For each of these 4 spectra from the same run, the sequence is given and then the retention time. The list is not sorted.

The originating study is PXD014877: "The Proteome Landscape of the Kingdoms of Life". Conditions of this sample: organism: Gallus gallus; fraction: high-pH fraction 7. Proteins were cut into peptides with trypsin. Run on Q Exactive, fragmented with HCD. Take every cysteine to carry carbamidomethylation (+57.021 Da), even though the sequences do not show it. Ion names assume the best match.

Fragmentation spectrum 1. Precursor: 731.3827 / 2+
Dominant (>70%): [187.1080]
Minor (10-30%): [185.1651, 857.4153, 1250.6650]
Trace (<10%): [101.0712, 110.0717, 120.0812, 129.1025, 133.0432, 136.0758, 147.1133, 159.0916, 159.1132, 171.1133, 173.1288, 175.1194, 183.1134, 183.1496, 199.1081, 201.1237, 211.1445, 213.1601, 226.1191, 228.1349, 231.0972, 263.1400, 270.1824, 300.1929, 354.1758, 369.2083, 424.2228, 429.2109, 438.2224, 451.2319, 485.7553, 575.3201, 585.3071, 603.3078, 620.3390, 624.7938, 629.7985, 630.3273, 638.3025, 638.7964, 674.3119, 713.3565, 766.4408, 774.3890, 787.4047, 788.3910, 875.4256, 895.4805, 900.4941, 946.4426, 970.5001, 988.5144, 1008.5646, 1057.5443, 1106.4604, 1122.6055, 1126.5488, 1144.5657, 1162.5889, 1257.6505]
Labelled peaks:
y2 187.1080
y3 300.1929
b2 199.1081
b4 369.2083
b6 603.3078
b8 788.3910
b9 875.4256
b10 988.5144
b12 1162.5889
b6-H2O 585.3071
b7-H2O 713.3565
b9-H2O 857.4153
b10-H2O 970.5001
b11-H2O 1057.5443
b12-H2O 1144.5657
b13-H2O 1257.6505
a2 171.1133
a6 575.3201
int(SL-CO) 173.1288
int(SL-H2O) 183.1134
int(PI-CO) 183.1496
int(SL) 201.1237
int(PI) 211.1445
int(PIGSFQ) 630.3273
Imm-Q 101.0712
Imm-F 120.0812
Hits:
- TPIGSFQGSLSSLPA (confidence 99%)
RT: 154.1 min

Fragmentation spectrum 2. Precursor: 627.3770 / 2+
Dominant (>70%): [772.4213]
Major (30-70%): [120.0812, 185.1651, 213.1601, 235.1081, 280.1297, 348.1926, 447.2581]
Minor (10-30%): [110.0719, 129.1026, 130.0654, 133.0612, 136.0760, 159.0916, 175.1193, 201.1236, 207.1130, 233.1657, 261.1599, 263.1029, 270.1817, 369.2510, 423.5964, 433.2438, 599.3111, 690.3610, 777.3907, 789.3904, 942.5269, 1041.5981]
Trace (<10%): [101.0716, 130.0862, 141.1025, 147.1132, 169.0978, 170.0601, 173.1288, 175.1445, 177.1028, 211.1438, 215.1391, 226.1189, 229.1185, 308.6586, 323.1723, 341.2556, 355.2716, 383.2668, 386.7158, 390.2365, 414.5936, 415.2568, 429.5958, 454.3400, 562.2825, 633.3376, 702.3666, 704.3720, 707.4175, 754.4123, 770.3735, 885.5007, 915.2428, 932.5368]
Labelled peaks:
y1 147.1132
y4 433.2438
y5 562.2825
y7 772.4213
y7 2+ 386.7158
y8 885.5007
y9 942.5269
y10 1041.5981
b2 213.1601
b4 369.2510
y1-H2O 129.1026
y1-NH3 130.0862
y7-H2O 754.4123
a2 185.1651
a4 341.2556
int(LVG) 270.1817
int(LVGI) 383.2668
Imm-Q 101.0716
Hits:
- VLVGIPLETGQK (confidence 99%)
RT: 125.9 min

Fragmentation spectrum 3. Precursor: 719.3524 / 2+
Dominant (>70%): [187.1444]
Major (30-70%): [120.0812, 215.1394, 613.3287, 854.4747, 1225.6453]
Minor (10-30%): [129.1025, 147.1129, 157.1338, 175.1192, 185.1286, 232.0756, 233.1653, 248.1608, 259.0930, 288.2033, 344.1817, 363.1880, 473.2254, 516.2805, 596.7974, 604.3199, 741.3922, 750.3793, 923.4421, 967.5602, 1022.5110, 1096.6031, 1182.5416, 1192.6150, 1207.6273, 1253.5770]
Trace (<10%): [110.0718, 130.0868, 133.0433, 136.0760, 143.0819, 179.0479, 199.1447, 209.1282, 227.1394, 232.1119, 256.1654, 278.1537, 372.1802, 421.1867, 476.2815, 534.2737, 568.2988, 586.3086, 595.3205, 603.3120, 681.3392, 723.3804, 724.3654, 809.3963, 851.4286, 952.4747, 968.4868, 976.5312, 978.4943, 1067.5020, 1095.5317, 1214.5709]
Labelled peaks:
y1 175.1192
y3 421.1867
y4 534.2737
y5 681.3392
y6 809.3963
y7 923.4421
y8 1022.5110
y9 1182.5416
y10 1253.5770
b2 185.1286
b3 256.1654
a2 157.1338
Imm-F 120.0812
Imm-C(cam) 133.0433
Hits:
- AIACVNQFIMDR (confidence 99%)
RT: 127.1 min

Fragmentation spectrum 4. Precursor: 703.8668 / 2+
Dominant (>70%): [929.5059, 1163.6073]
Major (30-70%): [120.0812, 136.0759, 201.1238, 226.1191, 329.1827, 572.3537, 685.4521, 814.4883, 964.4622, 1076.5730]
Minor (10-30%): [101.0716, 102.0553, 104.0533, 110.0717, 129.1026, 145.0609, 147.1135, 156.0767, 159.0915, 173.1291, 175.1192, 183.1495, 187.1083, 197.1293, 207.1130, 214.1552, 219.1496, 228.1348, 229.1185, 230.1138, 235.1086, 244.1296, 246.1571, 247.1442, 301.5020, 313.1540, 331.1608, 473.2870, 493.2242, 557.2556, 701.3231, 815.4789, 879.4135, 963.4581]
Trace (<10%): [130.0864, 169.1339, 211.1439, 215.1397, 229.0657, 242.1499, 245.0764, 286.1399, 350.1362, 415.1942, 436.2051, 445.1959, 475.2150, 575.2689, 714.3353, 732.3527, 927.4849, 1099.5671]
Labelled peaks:
y1 175.1192
y2 246.1571
y4 473.2870
y5 572.3537
y7 814.4883
y8 929.5059
y9 1076.5730
y10 1163.6073
b2 145.0609
b3 244.1296
b4 331.1608
b3-H2O 226.1191
b4-H2O 313.1540
int(SV) 187.1083
int(SF-CO) 207.1130
int(NI) 228.1348
int(SF) 235.1086
int(DE) 245.0764
int(SFD) 350.1362
Imm-E 102.0553
Imm-F 120.0812
Hits:
- GSVSFDEIVNIAR (confidence 99%)
RT: 155.5 min